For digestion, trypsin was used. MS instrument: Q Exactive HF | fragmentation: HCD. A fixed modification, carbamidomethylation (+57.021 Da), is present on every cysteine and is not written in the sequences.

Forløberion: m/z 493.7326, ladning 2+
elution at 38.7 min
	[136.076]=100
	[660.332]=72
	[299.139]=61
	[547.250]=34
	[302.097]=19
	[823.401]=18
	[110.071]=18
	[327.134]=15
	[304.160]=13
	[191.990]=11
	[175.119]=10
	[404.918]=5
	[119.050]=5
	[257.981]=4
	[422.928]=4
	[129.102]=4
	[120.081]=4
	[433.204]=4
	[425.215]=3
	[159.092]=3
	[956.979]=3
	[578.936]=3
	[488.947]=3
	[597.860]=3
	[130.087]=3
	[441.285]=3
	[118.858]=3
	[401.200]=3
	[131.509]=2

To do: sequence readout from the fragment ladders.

The precursor sits at m/z 493.7326 with charge 2+, so the neutral mass is 985.451 Da.

y series from the C-terminal end, starting value H2O + H+ (19.018):
y1 175.119: +156.101 = R
y2 304.160: +129.041 = E
y3 433.204: +129.044 = E
y4 547.250: +114.046 = N
y5 660.332: +113.082 = L/I
y6 823.401: +163.069 = Y
Whole peptide (MH+) minus the last y ion: 163.06 = Y

Result: YYINEER, 985.451 Da (calculated). The masses do not tell L from I, so that choice is not read from the ladders.

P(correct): 0.99
Identified fragments: 136.076 is immonium Y | 175.119 is y1 | 299.139 is a2 | 304.160 is y2 | 327.134 is b2 | 433.204 is y3 | 547.250 is y4 | 660.332 is y5 | 823.401 is y6